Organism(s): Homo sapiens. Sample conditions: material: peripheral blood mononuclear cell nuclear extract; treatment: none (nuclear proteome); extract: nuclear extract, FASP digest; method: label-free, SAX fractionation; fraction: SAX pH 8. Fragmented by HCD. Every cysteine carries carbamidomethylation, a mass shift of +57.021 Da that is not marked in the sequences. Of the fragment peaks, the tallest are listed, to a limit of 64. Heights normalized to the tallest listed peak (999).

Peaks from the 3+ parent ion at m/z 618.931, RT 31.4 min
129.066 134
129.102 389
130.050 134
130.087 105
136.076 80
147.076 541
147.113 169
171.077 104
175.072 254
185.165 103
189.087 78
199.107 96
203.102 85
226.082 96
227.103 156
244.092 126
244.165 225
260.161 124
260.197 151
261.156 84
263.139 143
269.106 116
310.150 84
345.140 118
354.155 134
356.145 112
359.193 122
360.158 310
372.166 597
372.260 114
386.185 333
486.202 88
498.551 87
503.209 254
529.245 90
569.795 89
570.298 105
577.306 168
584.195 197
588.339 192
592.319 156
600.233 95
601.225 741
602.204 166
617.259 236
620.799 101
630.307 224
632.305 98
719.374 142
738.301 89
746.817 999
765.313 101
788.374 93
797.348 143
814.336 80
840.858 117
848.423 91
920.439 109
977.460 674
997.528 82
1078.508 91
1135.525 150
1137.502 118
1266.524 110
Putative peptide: SSSTPEECEEMSEKPK
Confidence: firm
Close rivals: -
PTMs: only the fixed ones; Formula: C73H119N19O33S2; Intensity explained: 41%; Cleavages seen: 12 of 15; From protein: Nucleolar protein 56 (NOP56, O00567); Protein positions: 465-480
Interpreted peaks:
y12^2 746.817
y8 977.460
a2 147.076
y1-H2O 129.102
b2 175.072
y2 244.165
y5 588.339
y1 147.113
y13^2 797.348
y6 719.374
b3-H2O 244.092
y9 1137.502
b4-H2O 345.140
y14^2 840.858
y3 372.260
int PEE 356.145
y10 1266.524
y1-NH3 130.087
y7 848.423
y12-NH3^2 738.301